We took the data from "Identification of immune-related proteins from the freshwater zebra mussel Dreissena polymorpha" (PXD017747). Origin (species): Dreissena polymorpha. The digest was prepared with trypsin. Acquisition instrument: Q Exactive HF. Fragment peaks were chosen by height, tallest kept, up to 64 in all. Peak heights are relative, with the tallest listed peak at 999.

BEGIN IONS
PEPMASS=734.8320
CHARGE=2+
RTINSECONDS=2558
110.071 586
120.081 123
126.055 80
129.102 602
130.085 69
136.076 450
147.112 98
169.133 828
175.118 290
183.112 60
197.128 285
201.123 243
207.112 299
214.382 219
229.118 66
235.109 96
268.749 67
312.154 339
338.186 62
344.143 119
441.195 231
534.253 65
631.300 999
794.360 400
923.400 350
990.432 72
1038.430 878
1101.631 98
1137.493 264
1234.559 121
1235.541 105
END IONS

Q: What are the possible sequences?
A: AYPVDEYPAQC[+57.0215]R
Match confidence: 0.99
Also possible: none in contention

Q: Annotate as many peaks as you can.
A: Y immonium at 136.076 | int PV-CO at 169.133 | y1 at 175.118 | int PV at 197.128 | a2 at 207.112 | b2 at 235.109 | int PVD at 312.154 | int VDE at 344.143 | int PVDE at 441.195 | y4 at 534.253 | y5 at 631.300 | y6 at 794.360 | y7 at 923.400 | y8 at 1038.430 | y9 at 1137.493 | y10 at 1234.559

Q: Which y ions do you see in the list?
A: y1, y4, y5, y6, y7, y8, y9 and y10.

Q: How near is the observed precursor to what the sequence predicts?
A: Using the theoretical m/z of 734.8299, one obtains an error of +2.8 ppm.

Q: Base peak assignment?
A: Ion y5 is the peak at m/z 631.300: the last 5 residues (PAQCR), charge 1+.

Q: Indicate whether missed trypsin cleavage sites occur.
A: No, none.